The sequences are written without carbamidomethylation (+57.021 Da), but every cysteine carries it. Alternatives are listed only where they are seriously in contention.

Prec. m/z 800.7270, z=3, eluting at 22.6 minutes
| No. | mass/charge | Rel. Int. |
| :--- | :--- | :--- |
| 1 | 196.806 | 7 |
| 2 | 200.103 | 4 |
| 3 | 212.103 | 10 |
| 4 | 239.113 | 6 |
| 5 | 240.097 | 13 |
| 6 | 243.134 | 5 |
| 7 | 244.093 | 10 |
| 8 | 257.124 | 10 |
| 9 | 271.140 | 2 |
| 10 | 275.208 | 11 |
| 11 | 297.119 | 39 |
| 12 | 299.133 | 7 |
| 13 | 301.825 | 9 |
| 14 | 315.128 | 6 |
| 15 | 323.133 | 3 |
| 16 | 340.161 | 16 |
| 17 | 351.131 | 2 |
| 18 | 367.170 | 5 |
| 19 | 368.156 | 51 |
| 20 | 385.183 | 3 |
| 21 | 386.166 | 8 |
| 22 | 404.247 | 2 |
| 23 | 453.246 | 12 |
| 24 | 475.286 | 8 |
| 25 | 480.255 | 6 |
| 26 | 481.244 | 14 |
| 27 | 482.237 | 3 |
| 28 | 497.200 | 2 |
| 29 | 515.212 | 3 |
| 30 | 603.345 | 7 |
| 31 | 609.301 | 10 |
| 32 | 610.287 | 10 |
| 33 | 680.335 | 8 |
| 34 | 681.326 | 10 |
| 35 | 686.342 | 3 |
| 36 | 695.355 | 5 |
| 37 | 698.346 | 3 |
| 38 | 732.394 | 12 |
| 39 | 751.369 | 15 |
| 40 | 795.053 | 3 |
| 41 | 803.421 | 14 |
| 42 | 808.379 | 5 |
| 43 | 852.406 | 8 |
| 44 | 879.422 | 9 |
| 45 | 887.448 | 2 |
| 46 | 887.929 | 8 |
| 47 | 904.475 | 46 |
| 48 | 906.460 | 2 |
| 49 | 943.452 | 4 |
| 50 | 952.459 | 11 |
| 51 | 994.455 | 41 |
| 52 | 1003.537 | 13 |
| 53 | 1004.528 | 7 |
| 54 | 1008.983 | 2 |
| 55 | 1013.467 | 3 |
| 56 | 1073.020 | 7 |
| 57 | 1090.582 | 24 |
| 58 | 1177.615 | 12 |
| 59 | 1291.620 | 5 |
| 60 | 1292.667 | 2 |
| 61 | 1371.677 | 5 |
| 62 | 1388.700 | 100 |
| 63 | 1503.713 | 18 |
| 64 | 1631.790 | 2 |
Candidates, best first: {"QQGAIEAAQDPNSSVTAEQAEKK": 0.99}
Mods: none
Calculated mass: 2399.1565 Da
Intensity explained: 83%
Cleavages seen: 17 of 22
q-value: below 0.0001
Observed mass: 2399.159 Da
Stretches of unproven order: G3-A4, I5-E6, P11-N12
Ions assigned: 200.103: internal AQ | 212.103: internal PN | 239.113: b2-H2O | 240.097: b2-NH3 | 243.134: internal IE | 244.093: internal QD | 257.124: b2 | 271.140: internal AAQ | 275.208: y2 | 297.119: b3-NH3 | 299.133: internal PNS | 315.128: internal AQD | 367.170: b4-H2O | 368.156: b4-NH3 | 385.183: b4 | 386.166: internal AAQD | 404.247: y3 | 475.286: y4 | 480.255: b5-H2O | 481.244: b5-NH3 | 603.345: y5 | 609.301: b6-H2O | 610.287: b6-NH3 | 680.335: b7-H2O | 681.326: b7-NH3 | 686.342: y13-NH3++ | 698.346: b7 | 732.394: y6 | 751.369: b8-H2O | 795.053: precursor-NH3+++ | 803.421: y7 | 879.422: b9-H2O | 887.448: y17++ | 904.475: y8 | 943.452: y18-NH3++ | 994.455: b10-H2O | 1003.537: y9 | 1090.582: y10 | 1177.615: y11 | 1371.677: y13-NH3 | 1388.700: y13 | 1503.713: y14 | 1631.790: y15

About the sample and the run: The sample was sourced from Sordaria macrospora. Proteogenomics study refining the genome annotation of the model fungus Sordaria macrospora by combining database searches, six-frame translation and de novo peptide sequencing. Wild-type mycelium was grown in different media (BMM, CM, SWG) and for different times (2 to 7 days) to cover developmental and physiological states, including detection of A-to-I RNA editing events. The sample: strain: R19027 (wild type); genotype: wild type; genome: PRJNA391581; material: mycelium; time: 7 days; medium: BMM liquid medium; method: trypsin digestion, pH 8. Proteins were cut into peptides with trypsin.